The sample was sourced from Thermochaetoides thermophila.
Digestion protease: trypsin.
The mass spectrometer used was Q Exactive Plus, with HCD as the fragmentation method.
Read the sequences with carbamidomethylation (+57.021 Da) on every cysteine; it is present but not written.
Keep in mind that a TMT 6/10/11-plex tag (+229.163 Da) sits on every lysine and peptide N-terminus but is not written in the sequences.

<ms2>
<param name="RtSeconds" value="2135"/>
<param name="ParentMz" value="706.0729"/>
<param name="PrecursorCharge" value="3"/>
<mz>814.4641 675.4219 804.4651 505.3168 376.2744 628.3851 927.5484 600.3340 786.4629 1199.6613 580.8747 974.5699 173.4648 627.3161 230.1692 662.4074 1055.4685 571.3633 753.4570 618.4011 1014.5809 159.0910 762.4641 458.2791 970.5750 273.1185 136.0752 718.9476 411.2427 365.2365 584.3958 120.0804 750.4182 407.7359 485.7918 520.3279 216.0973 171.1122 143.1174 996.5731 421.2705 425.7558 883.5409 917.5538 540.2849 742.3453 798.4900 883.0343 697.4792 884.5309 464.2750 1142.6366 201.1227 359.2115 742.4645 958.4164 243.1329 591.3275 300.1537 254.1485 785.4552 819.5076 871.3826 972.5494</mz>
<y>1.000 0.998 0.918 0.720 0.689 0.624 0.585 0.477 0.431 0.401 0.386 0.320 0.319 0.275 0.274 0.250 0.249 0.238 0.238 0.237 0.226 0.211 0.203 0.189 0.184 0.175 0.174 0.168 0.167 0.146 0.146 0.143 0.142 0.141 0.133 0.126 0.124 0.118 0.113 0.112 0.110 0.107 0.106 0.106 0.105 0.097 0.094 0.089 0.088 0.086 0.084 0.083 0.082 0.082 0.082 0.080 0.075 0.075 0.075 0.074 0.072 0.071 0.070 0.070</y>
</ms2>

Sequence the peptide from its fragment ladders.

Precursor (3+) at m/z 706.0729: neutral mass 2115.197 Da.

The y series goes from the C-terminus, and its starting value is water plus a proton (19.018):
y1 376.2744: +357.2566 = K(+229.16)
y2 505.3168: +129.0424 = E
y3 618.4011: +113.0843 = L/I
y4 675.4219: +57.0208 = G
y5 804.4651: +129.0432 = E
y6 917.5538: +113.0887 = L/I
y7 974.5699: +57.0161 = G
MH+ exceeds the last y ion by 1141.63, corresponding to an unread stretch

b fragments, read from the N-terminus, starting with one proton (1.007):
b1 359.2115: +358.2042 = E with the terminal +229.16
b2 458.2791: +99.0676 = V
b3 571.3633: +113.0842 = L/I
b4 628.3851: +57.0218 = G
b5 814.4641: +186.0790 = W
b6 927.5484: +113.0843 = L/I
b7 1014.5809: +87.0325 = S
b8 1142.6366: +128.0557 = Q
b9 1199.6613: +57.0247 = G

Matched peptide: EVLGWLSQGIEGLEK. Calculated mass: 2115.198 Da. The mass differences alone cannot distinguish L from I.

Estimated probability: 99%
Interpreted peaks: 143.1174 [LG-CO internal] | 159.0910 [imm W] | 171.1122 [LG internal] | 201.1227 [LS internal] | 216.0973 [SQ internal] | 230.1692 [cleaved tag] | 243.1329 [IE internal] | 273.1185 [SQG internal] | 300.1537 [GIE internal] | 359.2115 [b1] | 376.2744 [y1] | 458.2791 [b2] | 505.3168 [y2] | 571.3633 [b3] | 618.4011 [y3] | 628.3851 [b4] | 675.4219 [y4] | 804.4651 [y5] | 814.4641 [b5] | 917.5538 [y6] | 927.5484 [b6] | 974.5699 [y7] | 996.5731 [b7-H2O] | 1014.5809 [b7] | 1142.6366 [b8] | 1199.6613 [b9]